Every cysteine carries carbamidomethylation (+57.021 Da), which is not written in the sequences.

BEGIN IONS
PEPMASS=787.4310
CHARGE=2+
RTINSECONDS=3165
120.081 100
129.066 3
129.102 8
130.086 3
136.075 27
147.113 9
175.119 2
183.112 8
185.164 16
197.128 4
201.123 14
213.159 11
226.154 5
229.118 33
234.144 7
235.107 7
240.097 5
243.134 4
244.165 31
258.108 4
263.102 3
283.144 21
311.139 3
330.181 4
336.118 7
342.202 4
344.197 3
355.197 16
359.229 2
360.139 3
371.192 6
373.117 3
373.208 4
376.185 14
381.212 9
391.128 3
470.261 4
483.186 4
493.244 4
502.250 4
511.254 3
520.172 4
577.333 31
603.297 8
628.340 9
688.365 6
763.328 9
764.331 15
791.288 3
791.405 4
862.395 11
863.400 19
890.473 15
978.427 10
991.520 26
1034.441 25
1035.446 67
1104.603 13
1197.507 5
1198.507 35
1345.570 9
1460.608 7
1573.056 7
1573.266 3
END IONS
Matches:
- VLEQLTGQQPVFSK [0.99]
Modifications: none
Chemical formula: C71H116N18O22
Calculated mass: 1572.8512 Da
Error: -2.4 ppm
Intensity explained: 35%
Bond coverage: 9 of 13
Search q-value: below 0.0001
Precursor neutral mass: 1572.847 Da
Peaks accounted for: [(120.081, "F immonium"), (129.102, "y1-18"), (130.086, "y1-17"), (147.113, "y1"), (185.164, "a2"), (213.159, "b2"), (234.144, "y2"), (342.202, "b3"), (344.197, "PVF internal"), (371.192, "LEQ internal"), (381.212, "y3"), (470.261, "b4"), (577.333, "y5"), (688.365, "y6-17"), (890.473, "y8"), (991.520, "y9"), (1104.603, "y10")]
Likely also present: LDFYGDVCTEEPK, charge 2, m/z 786.85; its peaks: b2 229.118, y2 244.165, y3 373.208, b3 376.185, y4 502.250, y5 603.297, y6 763.328, y7 862.395, y9 1034.441, y10 1197.507

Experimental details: The sample analysed here came from Schistosoma mansoni. Recorded for this sample: material: esophageal fragment of adult worm; time: adult, 45 days after mouse infection. Protease: trypsin. Data acquired on Q Exactive HF.